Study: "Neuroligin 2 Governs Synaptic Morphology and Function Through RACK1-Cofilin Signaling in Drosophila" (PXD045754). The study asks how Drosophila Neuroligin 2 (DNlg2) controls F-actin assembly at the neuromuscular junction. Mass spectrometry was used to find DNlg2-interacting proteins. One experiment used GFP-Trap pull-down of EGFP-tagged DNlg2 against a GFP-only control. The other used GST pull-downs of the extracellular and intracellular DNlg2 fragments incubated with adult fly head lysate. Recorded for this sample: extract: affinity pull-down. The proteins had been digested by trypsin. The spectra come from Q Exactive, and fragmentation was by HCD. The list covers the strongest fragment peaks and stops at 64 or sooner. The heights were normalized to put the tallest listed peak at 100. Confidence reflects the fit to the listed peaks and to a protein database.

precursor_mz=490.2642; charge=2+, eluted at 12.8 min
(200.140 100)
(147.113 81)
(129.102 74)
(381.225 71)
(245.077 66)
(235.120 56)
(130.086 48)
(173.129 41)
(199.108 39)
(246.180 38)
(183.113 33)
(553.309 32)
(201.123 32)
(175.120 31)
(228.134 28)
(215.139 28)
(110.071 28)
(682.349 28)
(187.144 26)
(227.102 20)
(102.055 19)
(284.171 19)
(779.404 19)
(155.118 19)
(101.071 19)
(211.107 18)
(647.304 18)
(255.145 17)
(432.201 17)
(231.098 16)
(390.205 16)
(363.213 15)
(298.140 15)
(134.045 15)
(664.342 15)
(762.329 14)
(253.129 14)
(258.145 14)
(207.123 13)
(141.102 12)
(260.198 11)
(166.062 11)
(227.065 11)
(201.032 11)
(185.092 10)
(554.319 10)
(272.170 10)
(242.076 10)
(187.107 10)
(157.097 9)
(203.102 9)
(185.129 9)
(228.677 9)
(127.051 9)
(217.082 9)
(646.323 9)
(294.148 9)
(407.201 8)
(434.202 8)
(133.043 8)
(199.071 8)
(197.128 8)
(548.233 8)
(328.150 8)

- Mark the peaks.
  y1 = 147.11, y1-18 = 129.10, y3 = 381.23, y1-17 = 130.09, a2 = 173.13, b2-18 = 183.11, y5 = 553.31, b2 = 201.12, H immonium = 110.07, y6 = 682.35, E immonium = 102.06, y2 = 284.17, y7 = 779.40, y7^2 = 390.21, y3-18 = 363.21, y6-18 = 664.34, TAPH internal = 407.20, PET internal = 328.15

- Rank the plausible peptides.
  1) ISPETAPHK, confident, 99%

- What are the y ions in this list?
  y1, y2, y3, y5, y6 and y7.

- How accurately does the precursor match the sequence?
  The error is +0.4 ppm relative to the theoretical m/z of 490.2640.